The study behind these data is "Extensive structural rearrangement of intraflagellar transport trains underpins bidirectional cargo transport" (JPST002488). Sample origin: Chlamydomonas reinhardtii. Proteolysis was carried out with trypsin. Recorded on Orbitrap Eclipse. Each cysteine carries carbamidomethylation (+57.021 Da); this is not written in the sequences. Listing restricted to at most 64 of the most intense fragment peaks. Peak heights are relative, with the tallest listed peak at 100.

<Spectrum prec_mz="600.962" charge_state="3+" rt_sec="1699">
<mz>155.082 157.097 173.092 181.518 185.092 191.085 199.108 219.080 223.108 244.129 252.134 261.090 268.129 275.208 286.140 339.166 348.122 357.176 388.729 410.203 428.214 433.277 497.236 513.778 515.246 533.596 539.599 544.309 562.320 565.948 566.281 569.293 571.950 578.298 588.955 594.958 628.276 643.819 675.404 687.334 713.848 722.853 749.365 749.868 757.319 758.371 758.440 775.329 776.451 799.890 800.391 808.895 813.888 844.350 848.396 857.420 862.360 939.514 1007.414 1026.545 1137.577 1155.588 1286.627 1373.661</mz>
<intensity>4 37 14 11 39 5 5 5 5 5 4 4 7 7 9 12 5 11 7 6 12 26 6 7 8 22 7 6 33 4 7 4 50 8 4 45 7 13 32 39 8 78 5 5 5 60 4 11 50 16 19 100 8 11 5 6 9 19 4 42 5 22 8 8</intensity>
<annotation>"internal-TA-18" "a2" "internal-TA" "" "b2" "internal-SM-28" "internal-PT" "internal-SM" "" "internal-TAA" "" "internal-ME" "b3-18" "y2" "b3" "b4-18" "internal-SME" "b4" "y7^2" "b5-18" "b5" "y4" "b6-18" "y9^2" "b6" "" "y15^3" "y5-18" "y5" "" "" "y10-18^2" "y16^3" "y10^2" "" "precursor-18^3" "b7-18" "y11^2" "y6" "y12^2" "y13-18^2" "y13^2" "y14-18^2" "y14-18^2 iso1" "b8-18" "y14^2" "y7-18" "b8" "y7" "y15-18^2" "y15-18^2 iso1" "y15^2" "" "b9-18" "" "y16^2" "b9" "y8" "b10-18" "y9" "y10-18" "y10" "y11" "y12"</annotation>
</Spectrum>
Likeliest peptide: SPTAASMESYTLEGTKK
Estimated probability: 99%
Close rivals: none
Modified residues: none
Chemical formula: C76H125N19O29S
Theoretical neutral mass: 1799.8611 Da
Backbone bonds with an ion: 14 of 16
Measured neutral mass: 1799.864 Da